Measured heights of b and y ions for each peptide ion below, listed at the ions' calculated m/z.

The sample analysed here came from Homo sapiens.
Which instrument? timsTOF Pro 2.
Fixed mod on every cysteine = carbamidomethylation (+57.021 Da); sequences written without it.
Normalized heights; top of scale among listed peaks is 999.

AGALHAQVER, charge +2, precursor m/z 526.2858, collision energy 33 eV
BEGIN PEAKS
[403.230, 305] (y3)
[450.246, 407] (b5)
[531.289, 420] (y4)
[602.326, 999] (y5)
[649.342, 350] (b7)
[739.385, 554] (y6)
[852.469, 433] (y7)
[923.506, 318] (y8)
END PEAKS

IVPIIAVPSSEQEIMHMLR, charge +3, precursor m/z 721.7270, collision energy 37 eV
BEGIN PEAKS
[556.302, 849] (y4)
[680.821, 899] (y11 2+)
[687.343, 986] (y5)
[729.347, 999] (y12 2+)
[800.427, 612] (y6)
[929.470, 400] (y7)
[1057.528, 500] (y8)
END PEAKS

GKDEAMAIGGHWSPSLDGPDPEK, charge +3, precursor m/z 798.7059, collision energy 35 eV
BEGIN PEAKS
[373.208, 979] (y3)
[430.193, 824] (b4)
[501.230, 196] (b5)
[527.756, 783] (y10 2+)
[534.251, 989] (b11 2+)
[585.288, 93] (y5)
[627.290, 876] (b12 2+)
[632.271, 433] (b6)
[642.309, 474] (y6)
[670.806, 917] (b13 2+)
[703.308, 598] (b7)
[732.841, 886] (y13 2+)
[789.863, 463] (y15 2+)
[816.392, 278] (b8)
[846.405, 886] (y16 2+)
[876.904, 649] (b17 2+)
[947.444, 865] (y18 2+)
[957.452, 484] (y9)
[982.962, 474] (y19 2+)
[1011.455, 494] (b20 2+)
[1047.484, 876] (y20 2+)
[1054.505, 999] (y10)
[1059.981, 515] (b21 2+)
[1067.494, 288] (b11)
[1104.997, 608] (y21 2+)
[1124.502, 649] (b22 2+)
[1141.537, 237] (y11)
[1253.573, 268] (b12)
[1340.605, 494] (b13)
END PEAKS

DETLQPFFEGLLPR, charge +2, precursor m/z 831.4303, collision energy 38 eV
BEGIN PEAKS
[245.077, 456] (b2)
[272.172, 485] (y2)
[346.124, 999] (b3)
[385.256, 214] (y3)
[459.209, 497] (b4)
[498.340, 329] (y4)
[555.361, 473] (y5)
[587.267, 531] (b5)
[684.404, 404] (y6)
[831.388, 410] (b7)
[831.472, 289] (y7)
[978.457, 219] (b8)
[978.541, 294] (y8)
[1075.594, 930] (y9)
[1203.652, 519] (y10)
[1316.736, 144] (y11)
[1390.689, 237] (b12)
END PEAKS

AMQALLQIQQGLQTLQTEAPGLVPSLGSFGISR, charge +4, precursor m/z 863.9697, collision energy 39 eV
BEGIN PEAKS
[331.143, 632] (b3)
[432.257, 815] (y4)
[510.777, 586] (y10 2+)
[515.265, 999] (b5)
[560.311, 792] (y11 2+)
[579.325, 436] (y5)
[628.349, 436] (b6)
[666.357, 528] (y6)
[723.378, 792] (y7)
[756.407, 253] (b7)
[844.454, 276] (y17 2+)
[869.491, 459] (b8)
[923.495, 241] (y9)
[997.550, 402] (b9)
[1020.547, 517] (y10)
[1119.616, 712] (y11)
[1125.609, 218] (b10)
END PEAKS

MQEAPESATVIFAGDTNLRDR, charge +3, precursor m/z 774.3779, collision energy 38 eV
BEGIN PEAKS
[389.149, 610] (b3)
[460.186, 636] (b4)
[739.392, 791] (y13 2+)
[774.422, 402] (y6)
[931.474, 999] (y17 2+)
[966.992, 714] (y18 2+)
[1017.507, 675] (y9)
[1031.514, 804] (y19 2+)
[1095.543, 363] (y20 2+)
END PEAKS

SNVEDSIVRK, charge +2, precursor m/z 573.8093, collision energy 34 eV
BEGIN PEAKS
[301.151, 666] (b3)
[402.282, 793] (y3)
[515.366, 607] (y4)
[602.398, 568] (y5)
[632.252, 88] (b6)
[717.425, 891] (y6)
[745.336, 264] (b7)
[844.405, 98] (b8)
[846.468, 999] (y7)
[945.536, 500] (y8)
END PEAKS